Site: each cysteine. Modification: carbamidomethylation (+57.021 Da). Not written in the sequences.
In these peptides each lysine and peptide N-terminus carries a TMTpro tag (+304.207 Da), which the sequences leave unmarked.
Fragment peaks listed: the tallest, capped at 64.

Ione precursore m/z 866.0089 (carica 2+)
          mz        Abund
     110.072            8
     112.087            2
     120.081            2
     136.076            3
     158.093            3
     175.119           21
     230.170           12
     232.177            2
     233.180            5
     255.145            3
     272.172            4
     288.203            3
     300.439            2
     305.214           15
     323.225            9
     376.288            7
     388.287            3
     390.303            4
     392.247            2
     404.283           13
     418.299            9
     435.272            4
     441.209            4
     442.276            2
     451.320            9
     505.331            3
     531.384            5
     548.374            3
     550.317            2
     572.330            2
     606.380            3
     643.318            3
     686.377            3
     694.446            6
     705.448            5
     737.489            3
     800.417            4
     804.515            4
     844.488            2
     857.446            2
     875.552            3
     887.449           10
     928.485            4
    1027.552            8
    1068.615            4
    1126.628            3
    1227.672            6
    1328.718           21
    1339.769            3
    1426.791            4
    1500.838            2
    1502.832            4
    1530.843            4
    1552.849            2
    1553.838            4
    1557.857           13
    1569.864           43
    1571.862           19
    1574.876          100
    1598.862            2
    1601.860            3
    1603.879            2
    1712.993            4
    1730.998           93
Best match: SASLGSQQLLGLPR
Estimated confidence: fairly confident
Mods: only the fixed ones; Chemical formula: C69[13C]7H132N20[15N]2O23; Calculated mass: 1730.0011 Da
Ion assignments: immonium R-NH3 (112.09); y1-NH3 (158.09); y1 (175.12); y2-NH3 (255.15); y2 (272.17); whole tag (305.21); b1 (392.25); y4 (442.28); b3 (550.32); y10 (1068.62); y13 (1339.77); prec (1731.00)

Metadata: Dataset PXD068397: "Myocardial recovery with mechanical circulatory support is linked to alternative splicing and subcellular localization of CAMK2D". The specimen is from Homo sapiens. Digestion of the proteins employed trypsin. The data come from Q Exactive HF-X. These are deconvoluted peaks, so an ion of higher charge, the precursor included, can appear at its 1+ m/z.